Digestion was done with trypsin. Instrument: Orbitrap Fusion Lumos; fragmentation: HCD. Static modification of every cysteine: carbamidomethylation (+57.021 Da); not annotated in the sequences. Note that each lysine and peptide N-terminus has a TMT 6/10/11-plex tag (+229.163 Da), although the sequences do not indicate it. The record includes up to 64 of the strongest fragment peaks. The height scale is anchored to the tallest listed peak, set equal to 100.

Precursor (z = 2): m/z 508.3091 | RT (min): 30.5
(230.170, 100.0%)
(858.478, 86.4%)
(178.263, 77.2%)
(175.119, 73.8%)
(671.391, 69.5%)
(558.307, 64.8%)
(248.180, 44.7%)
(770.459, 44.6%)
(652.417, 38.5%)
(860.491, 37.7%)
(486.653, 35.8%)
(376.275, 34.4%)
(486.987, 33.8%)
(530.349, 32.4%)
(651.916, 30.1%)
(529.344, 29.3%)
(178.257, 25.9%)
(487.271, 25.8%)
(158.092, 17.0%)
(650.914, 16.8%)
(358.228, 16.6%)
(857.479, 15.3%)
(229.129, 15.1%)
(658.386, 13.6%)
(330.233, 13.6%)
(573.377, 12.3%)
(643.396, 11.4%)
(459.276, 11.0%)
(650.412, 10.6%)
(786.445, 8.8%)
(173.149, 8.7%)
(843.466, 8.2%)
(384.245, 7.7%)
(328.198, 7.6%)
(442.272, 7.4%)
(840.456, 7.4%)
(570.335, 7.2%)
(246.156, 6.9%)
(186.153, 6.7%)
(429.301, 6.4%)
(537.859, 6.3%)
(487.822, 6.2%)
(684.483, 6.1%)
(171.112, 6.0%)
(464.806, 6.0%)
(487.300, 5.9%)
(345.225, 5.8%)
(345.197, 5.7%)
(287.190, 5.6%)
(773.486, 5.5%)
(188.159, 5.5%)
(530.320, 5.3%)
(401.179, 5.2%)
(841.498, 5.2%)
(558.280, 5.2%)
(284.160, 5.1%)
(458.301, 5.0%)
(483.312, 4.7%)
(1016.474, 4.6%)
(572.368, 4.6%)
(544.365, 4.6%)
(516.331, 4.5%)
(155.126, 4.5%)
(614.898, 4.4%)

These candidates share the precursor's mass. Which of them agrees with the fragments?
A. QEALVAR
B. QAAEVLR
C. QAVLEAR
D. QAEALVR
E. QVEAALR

Answer: A
How many b and y ions does each candidate match? 11 for A, 4 for B, 6 for C, 6 for D and 4 for E.

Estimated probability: 0.99
Annotated peaks:
- y1, 175.119
- y2, 246.156
- y3, 345.225
- y5, 529.344
- y6, 658.386
- b1, 358.228
- b2, 487.271
- b3, 558.307
- b4, 671.391
- b5, 770.459
- b6, 841.498
- y1-NH3, 158.092
- y2-NH3, 229.129
- y3-NH3, 328.198
- a1, 330.233
- a2, 459.276
- a4, 643.396
- whole tag, 230.170